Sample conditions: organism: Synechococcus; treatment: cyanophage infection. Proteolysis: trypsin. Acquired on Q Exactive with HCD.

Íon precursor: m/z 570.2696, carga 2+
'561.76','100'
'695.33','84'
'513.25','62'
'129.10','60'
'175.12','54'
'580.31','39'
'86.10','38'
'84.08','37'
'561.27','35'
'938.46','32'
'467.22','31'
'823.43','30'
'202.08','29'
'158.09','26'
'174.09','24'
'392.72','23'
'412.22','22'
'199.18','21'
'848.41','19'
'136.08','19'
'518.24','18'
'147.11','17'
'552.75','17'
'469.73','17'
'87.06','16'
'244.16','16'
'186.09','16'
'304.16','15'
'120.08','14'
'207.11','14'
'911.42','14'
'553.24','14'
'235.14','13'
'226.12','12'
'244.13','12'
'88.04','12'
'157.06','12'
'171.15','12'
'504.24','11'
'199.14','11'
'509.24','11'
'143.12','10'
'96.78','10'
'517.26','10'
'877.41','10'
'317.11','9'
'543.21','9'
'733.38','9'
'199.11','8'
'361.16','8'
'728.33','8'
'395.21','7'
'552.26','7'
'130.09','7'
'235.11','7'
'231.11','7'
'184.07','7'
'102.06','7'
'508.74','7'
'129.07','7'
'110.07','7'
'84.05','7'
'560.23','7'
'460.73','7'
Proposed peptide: NSDKDLYER - confident
Monoisotopic mass: 1138.5255 Da; Share of listed intensity explained: 63%; Measured neutral mass: 1138.525 Da; Cleavage: one end was not made by the enzyme; Order taken from the database: none
Interpreted peaks: y1 = 175.12 | y2 = 304.16 | y3 = 467.22 | y4 = 580.31 | y5 = 695.33 | y6 = 823.43 | y6^2 = 412.22 | y7 = 938.46 | y7^2 = 469.73 | y8^2 = 513.25 | b2 = 202.08 | b3 = 317.11 | b5 = 560.23 | y1-NH3 = 158.09 | y8-H2O^2 = 504.24 | b2-H2O = 184.07 | b5-NH3 = 543.21 | a1 = 87.06 | a2 = 174.09 | precursor-H2O^2 = 561.27 | precursor-NH3^2 = 561.76 | internal DK = 244.13 | E-H2O immonium = 84.05 | K-NH3 immonium = 84.08 | L/I immonium = 86.10 | D immonium = 88.04 | E immonium = 102.06 | Y immonium = 136.08